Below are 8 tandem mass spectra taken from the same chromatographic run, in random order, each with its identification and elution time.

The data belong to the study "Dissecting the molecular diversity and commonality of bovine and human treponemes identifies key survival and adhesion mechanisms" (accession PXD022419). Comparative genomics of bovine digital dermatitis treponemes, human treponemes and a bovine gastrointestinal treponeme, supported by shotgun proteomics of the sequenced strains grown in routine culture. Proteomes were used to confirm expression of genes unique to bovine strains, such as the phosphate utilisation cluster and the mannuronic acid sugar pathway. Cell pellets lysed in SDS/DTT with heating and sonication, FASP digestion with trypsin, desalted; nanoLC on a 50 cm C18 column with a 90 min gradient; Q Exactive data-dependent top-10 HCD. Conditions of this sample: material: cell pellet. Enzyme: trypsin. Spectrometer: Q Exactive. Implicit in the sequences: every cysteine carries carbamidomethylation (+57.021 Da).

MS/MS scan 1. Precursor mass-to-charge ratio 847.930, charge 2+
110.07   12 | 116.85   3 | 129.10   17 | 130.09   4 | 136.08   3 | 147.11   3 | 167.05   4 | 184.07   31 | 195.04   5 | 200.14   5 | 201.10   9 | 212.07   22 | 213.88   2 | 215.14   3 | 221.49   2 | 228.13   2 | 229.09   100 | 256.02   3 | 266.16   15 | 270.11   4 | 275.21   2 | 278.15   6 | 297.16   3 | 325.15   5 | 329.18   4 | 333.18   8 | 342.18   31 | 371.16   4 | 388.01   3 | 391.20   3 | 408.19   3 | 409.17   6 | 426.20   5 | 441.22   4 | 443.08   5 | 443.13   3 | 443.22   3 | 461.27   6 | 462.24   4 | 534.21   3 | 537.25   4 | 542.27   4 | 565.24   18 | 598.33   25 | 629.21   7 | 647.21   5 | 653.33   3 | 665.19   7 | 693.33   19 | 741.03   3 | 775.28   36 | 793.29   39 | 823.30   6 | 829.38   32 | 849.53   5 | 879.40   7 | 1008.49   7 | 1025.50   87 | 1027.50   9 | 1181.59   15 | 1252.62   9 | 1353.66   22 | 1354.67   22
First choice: NNITAGVPNSEHKGEK
Confidence: 0.99
Annotated peaks: imm H 110.07, y1-H2O 129.10, y1-NH3 130.09, y1 147.11, internal NI-CO 200.14, a2 201.10, b2-NH3 212.07, internal IT 215.14, internal NI 228.13, b2 229.09, internal HK 266.16, b3-NH3 325.15, internal NIT 329.18, y3 333.18, b3 342.18, b4-NH3 426.20, b4 443.22, y4 461.27, internal PNSEH 565.24, y5 598.33, b7-NH3 653.33, internal PNSEHK 693.33, y9-NH3 1008.49, y9 1025.50, y11 1181.59, y12 1252.62, y13 1353.66, y13+i 1354.67
Recorded at 19.2 min

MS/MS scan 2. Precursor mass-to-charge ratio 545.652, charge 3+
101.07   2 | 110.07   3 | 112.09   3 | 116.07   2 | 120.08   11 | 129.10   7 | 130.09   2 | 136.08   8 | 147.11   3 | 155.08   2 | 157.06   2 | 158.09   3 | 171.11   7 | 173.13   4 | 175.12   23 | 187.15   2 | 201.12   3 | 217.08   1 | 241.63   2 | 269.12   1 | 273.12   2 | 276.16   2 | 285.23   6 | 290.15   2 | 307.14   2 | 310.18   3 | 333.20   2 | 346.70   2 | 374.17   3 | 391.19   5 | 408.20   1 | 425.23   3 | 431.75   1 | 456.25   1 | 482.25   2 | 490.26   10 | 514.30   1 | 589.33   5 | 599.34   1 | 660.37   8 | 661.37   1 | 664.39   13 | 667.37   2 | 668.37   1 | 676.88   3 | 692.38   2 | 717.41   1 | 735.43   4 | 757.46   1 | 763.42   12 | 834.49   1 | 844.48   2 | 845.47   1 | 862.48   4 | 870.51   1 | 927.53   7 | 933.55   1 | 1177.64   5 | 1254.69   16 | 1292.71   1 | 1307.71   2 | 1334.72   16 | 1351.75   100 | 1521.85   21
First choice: LGLPGNRGPIAVVTDR
Confidence: 0.99
Annotated peaks: imm R-NH3 112.09, internal PG 155.08, y1-NH3 158.09, b2 171.11, internal VT-CO 173.13, y1 175.12, internal VT 201.12, internal TD 217.08, internal PGN 269.12, y2-NH3 273.12, y2 290.15, y3-NH3 374.17, y3 391.19, internal PGNR 425.23, b9^2 431.75, internal PGNRG 482.25, y4 490.26, y5 589.33, y11^2 599.34, y6 660.37, y13-H2O^2 667.37, b9-H2O 844.48, b9-NH3 845.47, b9 862.48, y8 870.51, y9 927.53, y12 1254.69, y13-NH3 1334.72, y13 1351.75, y15 1521.85
Recorded at 48.9 min

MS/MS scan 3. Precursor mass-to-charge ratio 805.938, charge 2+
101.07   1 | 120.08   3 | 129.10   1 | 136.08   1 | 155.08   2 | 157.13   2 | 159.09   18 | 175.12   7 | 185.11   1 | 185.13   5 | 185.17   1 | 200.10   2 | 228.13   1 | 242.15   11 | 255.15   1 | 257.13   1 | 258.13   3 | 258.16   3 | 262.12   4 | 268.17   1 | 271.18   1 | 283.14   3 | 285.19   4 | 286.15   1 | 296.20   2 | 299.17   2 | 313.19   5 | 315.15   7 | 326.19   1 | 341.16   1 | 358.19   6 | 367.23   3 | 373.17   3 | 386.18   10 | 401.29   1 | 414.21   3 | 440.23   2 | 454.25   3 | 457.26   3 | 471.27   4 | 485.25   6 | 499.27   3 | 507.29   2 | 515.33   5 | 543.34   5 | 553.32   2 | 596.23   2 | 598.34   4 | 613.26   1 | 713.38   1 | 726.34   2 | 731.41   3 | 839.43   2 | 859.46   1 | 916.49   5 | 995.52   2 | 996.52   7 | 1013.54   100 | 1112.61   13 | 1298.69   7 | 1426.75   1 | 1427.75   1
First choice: IAGAWVPGQSENLLR
Confidence: 0.99
Annotated peaks: imm Q 101.07, internal PG 155.08, a2 157.13, imm W 159.09, y1 175.12, b2 185.13, internal AGA 200.10, internal NL 228.13, b3 242.15, internal AW 258.13, internal WV-CO 258.16, y2-NH3 271.18, internal PGQ 283.14, a4 285.19, internal WV 286.15, b4 313.19, internal GAW 315.15, internal AGAW 386.18, y3 401.29, internal GAWV 414.21, internal WVPG 440.23, internal AWVP 454.25, a5 471.27, b5 499.27, y4 515.33, b6 598.34, internal PGQSEN 613.26, y6 731.41, y7 859.46, y8 916.49, y9-H2O 995.52, y9-NH3 996.52, y9 1013.54, y10 1112.61, y11 1298.69, y13 1426.75, y13+i 1427.75
Recorded at 56.2 min

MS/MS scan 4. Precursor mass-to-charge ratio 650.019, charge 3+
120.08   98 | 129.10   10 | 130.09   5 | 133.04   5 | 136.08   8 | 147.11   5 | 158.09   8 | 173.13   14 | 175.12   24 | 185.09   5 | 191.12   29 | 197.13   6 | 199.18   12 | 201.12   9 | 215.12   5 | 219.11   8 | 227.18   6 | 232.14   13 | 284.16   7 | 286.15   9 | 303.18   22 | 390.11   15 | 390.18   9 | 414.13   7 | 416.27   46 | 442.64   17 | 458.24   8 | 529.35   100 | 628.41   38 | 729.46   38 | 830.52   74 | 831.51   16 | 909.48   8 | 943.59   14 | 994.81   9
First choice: FANGICDNLLTTVLLAGR
Confidence: 0.99
Annotated peaks: imm F 120.08, imm C(cam) 133.04, y1-NH3 158.09, internal TV-CO 173.13, y1 175.12, a2 191.12, internal LL-CO 199.18, internal TV 201.12, y2-NH3 215.12, b2 219.11, internal LL 227.18, y2 232.14, y3-NH3 286.15, y3 303.18, internal CDN 390.11, b4 390.18, y4 416.27, y5 529.35, y6 628.41, y7 729.46, y8 830.52, y9 943.59
Recorded at 79.8 min

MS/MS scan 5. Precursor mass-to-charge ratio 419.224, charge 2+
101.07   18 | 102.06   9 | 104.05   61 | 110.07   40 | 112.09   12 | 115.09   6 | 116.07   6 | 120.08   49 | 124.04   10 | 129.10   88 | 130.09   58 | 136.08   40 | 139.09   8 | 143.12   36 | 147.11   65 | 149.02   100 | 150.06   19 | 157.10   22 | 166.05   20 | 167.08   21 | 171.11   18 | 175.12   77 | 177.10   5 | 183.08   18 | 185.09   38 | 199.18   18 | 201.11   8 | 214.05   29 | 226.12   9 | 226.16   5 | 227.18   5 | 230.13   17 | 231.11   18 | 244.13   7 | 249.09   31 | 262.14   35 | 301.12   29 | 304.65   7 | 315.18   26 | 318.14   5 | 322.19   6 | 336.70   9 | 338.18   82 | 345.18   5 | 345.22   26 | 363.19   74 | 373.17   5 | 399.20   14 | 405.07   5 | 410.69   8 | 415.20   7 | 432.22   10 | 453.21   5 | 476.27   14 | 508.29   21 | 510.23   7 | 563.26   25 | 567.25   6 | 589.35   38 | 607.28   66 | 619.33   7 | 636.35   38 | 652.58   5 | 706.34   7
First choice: TM(ox)LITDK
Confidence: 0.99
Annotated peaks: imm M 104.05, y1-H2O 129.10, y1-NH3 130.09, y1 147.11, b2-CH4SO 185.09, y4-NH3^2 230.13, y2-H2O 244.13, b2 249.09, y2 262.14, y3-H2O 345.18, y3 363.19, y4 476.27, y5 589.35
Recorded at 23.9 min

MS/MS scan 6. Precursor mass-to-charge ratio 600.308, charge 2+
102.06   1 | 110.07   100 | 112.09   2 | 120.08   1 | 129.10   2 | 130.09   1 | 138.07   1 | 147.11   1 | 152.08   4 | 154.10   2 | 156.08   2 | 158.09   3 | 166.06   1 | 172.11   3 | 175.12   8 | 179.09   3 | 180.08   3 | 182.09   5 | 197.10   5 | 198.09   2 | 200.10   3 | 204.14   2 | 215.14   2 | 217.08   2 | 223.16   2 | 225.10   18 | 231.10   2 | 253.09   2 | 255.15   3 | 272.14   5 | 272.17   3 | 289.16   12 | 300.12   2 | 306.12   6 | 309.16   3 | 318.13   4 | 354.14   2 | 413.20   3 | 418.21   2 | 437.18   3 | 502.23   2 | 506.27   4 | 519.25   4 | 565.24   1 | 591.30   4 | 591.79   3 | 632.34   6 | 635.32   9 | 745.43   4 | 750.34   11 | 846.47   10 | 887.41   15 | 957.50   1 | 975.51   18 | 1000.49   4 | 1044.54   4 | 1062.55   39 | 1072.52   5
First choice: HSETIITENR
Confidence: 0.99
Annotated peaks: imm E 102.06, imm H 110.07, imm R-NH3 112.09, y1-NH3 158.09, y1 175.12, a2 197.10, internal TI 215.14, internal SE 217.08, b2 225.10, internal ET 231.10, y2-NH3 272.14, y2 289.16, b3 354.14, y3 418.21, b4-H2O 437.18, y4-NH3 502.23, y4 519.25, precursor-H2O^2 591.30, precursor-NH3^2 591.79, y5 632.34, y6 745.43, y7 846.47, y8-H2O 957.50, y8 975.51, y9-H2O 1044.54, y9 1062.55
Likely also present: QAIHDEAYPR (2+, m/z 600.30): b2 200.10, y2 272.17, y4 506.27, y5 635.32, y6 750.34, y7 887.41, y8 1000.49
Recorded at 22.0 min

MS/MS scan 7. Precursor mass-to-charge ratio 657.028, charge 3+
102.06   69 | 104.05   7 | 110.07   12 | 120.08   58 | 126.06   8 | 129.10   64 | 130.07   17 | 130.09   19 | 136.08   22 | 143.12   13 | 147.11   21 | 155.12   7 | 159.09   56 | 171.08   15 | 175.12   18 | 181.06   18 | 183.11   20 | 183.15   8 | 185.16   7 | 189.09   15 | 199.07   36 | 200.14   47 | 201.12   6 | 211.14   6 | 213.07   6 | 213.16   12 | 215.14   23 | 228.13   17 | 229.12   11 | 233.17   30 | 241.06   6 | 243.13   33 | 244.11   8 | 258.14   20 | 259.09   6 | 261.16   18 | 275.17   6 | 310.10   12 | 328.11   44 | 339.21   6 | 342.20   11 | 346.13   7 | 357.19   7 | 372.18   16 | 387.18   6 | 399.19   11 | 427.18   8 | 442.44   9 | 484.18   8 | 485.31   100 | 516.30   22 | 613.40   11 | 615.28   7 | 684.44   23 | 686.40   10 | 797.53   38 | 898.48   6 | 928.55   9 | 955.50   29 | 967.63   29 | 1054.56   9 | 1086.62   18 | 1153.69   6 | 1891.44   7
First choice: ESEVLEEWGIIAKPLQK
Confidence: 0.99
Annotated peaks: a1 102.06, y1-H2O 129.10, y1-NH3 130.09, y1 147.11, imm W 159.09, internal PL-CO 183.15, internal VL-CO 185.16, a2 189.09, b2-H2O 199.07, internal AK 200.14, internal EV-CO 201.12, internal PL 211.14, internal VL 213.16, internal LE-CO 215.14, internal EV 229.12, internal LE 243.13, internal WG 244.11, y2-NH3 258.14, internal EE 259.09, y2 275.17, b3-H2O 328.11, internal PLQ 339.21, internal EVL 342.20, b3 346.13, internal WGI 357.19, internal LEE 372.18, b4-H2O 427.18, y4 485.31, y5 613.40, y6 684.44, y7 797.53, y9 967.63, y10 1153.69
Recorded at 64.0 min

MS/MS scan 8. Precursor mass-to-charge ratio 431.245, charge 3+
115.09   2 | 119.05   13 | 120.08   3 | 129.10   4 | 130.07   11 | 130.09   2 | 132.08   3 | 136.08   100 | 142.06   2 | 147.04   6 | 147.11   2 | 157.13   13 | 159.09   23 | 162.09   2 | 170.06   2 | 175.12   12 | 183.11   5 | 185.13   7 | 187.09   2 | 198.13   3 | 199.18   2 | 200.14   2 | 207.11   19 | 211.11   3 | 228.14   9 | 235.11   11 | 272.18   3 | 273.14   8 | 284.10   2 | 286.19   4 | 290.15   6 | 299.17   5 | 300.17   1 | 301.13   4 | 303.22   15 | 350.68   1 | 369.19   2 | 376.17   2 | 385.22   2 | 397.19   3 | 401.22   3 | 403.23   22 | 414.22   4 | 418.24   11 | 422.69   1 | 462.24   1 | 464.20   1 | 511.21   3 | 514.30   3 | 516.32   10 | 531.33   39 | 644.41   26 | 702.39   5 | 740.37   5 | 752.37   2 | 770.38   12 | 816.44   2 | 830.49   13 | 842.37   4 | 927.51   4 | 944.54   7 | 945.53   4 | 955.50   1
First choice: YALNWLIDRK
Confidence: 0.99
Annotated peaks: y1-H2O 129.10, y1-NH3 130.09, imm Y 136.08, y1 147.11, internal AL-CO 157.13, imm W 159.09, internal AL 185.13, internal LN-CO 200.14, a2 207.11, internal LN 228.14, b2 235.11, internal WL-CO 272.18, internal NW-CO 273.14, y2-NH3 286.19, internal ALN 299.17, internal WL 300.17, internal NW 301.13, y2 303.22, internal IDR 385.22, y3-NH3 401.22, internal LNW 414.22, y3 418.24, b4 462.24, y4-NH3 514.30, y4 531.33, y5 644.41, y6 830.49, y7-NH3 927.51, y7 944.54
Recorded at 54.6 min